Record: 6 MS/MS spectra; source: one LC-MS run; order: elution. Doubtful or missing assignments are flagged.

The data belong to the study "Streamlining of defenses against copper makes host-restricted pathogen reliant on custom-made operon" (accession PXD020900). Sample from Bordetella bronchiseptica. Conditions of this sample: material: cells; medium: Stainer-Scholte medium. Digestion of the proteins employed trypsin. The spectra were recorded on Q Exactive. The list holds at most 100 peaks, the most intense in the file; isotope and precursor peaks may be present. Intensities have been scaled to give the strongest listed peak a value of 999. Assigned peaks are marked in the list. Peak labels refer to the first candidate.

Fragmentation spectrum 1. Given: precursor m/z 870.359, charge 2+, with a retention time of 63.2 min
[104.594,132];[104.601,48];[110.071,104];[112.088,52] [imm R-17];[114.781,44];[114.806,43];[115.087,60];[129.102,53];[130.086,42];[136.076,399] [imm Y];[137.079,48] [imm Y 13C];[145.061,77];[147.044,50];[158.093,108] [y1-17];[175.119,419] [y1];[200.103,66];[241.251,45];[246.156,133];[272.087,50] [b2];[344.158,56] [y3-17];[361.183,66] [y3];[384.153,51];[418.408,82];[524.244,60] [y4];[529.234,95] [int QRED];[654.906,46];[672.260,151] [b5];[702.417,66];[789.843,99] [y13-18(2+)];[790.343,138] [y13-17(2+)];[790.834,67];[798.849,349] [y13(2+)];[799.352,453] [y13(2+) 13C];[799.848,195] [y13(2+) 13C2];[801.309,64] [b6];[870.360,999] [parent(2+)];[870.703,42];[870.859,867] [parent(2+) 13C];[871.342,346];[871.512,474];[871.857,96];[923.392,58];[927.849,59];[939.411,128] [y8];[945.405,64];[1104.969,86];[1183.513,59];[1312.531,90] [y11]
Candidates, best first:
#1 (+27.99)-DQREDESAEQYGER - 0.90
PTMs: formylation on the N-terminus; Elemental formula: C68H102N22O32; Protein match: Aminotransferase, class III (L490_3054, A0ABR4RB71); Residues whose order the peaks leave open: E4-D5, S7-Q10, G12-E13

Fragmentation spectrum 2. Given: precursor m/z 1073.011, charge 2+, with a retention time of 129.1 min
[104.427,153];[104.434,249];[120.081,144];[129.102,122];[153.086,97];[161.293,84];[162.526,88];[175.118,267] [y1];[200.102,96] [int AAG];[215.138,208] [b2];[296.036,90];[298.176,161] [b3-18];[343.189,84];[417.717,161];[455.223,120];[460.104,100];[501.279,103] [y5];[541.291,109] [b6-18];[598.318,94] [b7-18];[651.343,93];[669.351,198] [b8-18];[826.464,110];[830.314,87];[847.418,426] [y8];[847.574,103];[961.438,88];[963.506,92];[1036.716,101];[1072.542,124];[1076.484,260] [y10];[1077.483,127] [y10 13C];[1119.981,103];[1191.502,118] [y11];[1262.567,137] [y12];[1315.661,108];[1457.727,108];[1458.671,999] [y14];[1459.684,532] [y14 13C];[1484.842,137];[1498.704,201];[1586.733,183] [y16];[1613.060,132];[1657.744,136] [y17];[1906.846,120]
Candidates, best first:
#1 TLTTAAGAPVADNN(+0.98)NTMTAGPR - 0.55
#2 TLTTAAGAPVADN(+0.98)NNTMTAGPR - 0.30
#3 another sequence or form - 0.15
Too few site-determining ions to place the modification firmly.
Protein match: Catalase (katA, P0A324)

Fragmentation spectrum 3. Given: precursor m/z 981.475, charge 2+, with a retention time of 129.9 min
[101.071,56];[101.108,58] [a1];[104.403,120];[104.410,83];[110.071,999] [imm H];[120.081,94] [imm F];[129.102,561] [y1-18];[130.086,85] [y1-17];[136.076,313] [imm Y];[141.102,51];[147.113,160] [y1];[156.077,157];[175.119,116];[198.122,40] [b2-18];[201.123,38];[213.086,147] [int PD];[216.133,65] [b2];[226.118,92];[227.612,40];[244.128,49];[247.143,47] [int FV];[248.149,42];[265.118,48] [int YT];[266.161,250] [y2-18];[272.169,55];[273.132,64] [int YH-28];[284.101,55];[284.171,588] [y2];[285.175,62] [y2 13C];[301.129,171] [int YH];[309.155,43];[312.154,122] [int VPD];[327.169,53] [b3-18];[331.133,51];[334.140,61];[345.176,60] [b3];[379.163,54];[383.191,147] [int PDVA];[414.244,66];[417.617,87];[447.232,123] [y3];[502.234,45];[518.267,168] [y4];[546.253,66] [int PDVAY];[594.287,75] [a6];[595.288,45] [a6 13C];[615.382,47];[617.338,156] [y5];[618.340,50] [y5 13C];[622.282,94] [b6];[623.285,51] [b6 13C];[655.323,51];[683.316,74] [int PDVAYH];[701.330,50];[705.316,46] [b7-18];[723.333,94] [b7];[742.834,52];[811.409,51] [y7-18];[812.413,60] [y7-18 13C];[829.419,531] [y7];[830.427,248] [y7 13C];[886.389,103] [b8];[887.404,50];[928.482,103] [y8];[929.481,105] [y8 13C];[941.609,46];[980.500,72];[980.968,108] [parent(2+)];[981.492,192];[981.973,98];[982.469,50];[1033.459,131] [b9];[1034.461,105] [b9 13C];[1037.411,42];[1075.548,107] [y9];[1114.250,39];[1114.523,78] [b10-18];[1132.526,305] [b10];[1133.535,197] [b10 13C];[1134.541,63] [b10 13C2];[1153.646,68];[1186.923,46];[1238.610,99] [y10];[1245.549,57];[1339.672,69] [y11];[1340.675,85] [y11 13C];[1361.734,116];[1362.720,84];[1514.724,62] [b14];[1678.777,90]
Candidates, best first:
#1 KSEGGYTYFVPDVAYHK via the M+1 peak - 0.99
PTMs: none; Elemental formula: C92H129N21O27; Protein match: Arginine--tRNA ligase (argS, Q7WDQ0); Residues whose order the peaks leave open: K1-S2, G4-Y6, P11-D12

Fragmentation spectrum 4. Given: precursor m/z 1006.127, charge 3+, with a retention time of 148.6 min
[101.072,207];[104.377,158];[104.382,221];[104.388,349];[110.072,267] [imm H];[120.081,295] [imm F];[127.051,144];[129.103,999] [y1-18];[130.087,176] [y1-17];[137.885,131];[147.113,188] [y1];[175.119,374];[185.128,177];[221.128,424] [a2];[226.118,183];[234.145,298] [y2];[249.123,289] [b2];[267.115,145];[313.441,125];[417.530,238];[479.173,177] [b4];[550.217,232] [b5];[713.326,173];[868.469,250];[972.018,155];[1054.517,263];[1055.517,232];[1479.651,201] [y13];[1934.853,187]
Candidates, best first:
#1 TFDDAKATEETDIVSLHNNDSPYSMSK via the M+1 peak - 0.60
#2 another sequence or form - 0.40

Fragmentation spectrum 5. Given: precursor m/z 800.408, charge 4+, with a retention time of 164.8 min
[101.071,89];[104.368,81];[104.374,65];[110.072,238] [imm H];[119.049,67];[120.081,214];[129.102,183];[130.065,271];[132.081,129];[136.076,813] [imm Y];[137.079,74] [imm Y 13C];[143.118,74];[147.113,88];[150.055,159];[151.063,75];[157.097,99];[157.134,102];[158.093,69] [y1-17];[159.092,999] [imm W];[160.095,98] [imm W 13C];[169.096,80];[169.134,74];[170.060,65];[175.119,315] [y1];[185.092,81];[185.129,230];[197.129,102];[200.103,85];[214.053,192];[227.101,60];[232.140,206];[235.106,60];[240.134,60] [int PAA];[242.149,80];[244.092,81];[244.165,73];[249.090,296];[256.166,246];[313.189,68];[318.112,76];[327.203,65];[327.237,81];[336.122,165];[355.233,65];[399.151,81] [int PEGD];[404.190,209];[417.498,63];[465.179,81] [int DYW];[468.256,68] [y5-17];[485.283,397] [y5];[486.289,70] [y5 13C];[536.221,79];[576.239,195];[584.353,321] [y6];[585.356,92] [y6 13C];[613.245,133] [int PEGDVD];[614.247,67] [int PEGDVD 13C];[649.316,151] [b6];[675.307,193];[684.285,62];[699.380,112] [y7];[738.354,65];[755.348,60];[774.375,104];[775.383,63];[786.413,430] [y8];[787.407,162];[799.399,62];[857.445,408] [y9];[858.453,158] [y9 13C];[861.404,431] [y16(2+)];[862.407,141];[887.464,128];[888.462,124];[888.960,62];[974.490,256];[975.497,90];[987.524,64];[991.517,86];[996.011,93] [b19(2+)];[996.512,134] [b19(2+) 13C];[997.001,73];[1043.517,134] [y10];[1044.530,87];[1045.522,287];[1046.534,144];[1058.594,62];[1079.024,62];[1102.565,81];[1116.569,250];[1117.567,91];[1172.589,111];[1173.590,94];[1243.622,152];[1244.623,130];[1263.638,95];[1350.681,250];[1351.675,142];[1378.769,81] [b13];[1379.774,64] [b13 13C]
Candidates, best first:
#1 GRPSNHPVIVHIAPEGDVDYWASDVPAAAR via the M+2 peak - 0.90
PTMs: none; Elemental formula: C142H214N42O43; Protein match: Threonylcarbamoyl-AMP synthase (L490_1188, A0ABR4R838); Residues whose order the peaks leave open: G1-H6, P7-A13, E15-D19, P26-A29

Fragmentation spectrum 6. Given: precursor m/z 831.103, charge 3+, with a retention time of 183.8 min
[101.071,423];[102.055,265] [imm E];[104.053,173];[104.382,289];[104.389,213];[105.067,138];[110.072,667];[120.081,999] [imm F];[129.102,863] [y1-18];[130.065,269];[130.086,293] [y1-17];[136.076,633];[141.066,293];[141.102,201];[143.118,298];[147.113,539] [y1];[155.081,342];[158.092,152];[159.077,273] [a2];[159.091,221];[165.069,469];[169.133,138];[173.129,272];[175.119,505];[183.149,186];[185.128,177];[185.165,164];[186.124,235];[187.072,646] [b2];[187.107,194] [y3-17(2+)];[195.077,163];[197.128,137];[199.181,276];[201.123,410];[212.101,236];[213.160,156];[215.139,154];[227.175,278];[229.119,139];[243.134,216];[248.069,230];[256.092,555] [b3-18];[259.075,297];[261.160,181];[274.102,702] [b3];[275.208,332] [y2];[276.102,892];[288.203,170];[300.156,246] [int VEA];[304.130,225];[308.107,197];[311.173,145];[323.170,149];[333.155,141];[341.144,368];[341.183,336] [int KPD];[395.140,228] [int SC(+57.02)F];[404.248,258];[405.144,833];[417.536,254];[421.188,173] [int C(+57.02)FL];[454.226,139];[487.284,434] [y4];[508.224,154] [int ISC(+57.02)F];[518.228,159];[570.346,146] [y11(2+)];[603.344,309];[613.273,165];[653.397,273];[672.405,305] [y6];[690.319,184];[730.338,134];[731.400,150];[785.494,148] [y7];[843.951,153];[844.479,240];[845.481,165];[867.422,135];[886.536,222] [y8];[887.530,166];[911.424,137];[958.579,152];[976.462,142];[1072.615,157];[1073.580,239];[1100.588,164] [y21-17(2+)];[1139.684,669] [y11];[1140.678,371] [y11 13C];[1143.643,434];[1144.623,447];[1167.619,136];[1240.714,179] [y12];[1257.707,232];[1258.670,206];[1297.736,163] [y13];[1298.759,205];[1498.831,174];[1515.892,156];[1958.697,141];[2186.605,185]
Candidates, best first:
#1 ADSISC(+57.02)FLVEAGTPGVTLGKPDKK via the M+1 peak - 0.90
PTMs: carbamidomethylation on C6; Elemental formula: C109H180N28O36S; Protein match: Acyl-CoA dehydrogenase (L490_4410, A0ABR4RMY5); Residues whose order the peaks leave open: A1-D2, I4-A11, P14-V16, G19-K20, P21-D22